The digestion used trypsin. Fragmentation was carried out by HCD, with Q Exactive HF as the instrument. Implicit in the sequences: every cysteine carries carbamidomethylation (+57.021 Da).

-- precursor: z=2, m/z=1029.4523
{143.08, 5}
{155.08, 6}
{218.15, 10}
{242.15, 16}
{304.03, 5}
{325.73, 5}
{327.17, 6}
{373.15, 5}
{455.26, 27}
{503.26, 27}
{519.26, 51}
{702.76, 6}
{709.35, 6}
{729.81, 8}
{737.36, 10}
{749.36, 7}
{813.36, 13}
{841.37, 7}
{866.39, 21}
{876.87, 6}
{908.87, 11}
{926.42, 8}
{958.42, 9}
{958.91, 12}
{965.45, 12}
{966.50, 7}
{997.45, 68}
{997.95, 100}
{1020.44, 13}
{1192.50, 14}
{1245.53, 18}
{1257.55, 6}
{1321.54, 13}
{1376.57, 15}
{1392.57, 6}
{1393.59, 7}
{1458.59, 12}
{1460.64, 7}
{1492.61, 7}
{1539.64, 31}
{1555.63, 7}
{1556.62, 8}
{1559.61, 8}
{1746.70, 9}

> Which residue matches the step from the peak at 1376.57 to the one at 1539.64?
The residue matching the gap of 163.07 is tyrosine (Y), residue mass 163.06.

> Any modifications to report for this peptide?
Reportable modification: yes; oxidation on M17.

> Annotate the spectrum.
y2 at 218.15, y5 at 519.26, y7 at 813.36, y10 at 1192.50, y11 at 1321.54, y12 at 1458.59, y12++ at 729.81, y16++ at 908.87, y17++ at 958.42, b2 at 143.08, b3 at 242.15, b8 at 737.36, b9 at 866.39, b12 at 1245.53, b13 at 1376.57, b14 at 1539.64, y5-CH4SO at 455.26, y7-CH4SO at 749.36, p-CH4SO++ at 997.45, p-H2O++ at 1020.44, PG internal at 155.08, y17++ 13C at 958.91, p-CH4SO++ 13C at 997.95

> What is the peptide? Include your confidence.
#1 AAVAGETHEYTDMYPGM(+15.99)AK, probability 90%

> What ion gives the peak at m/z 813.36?
That's y7 at m/z 813.36, in other words the last 7 residues (MYPGMAK), charge 1+.

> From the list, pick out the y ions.
y2, y5, y7, y10, y11, y12, y16 and y17.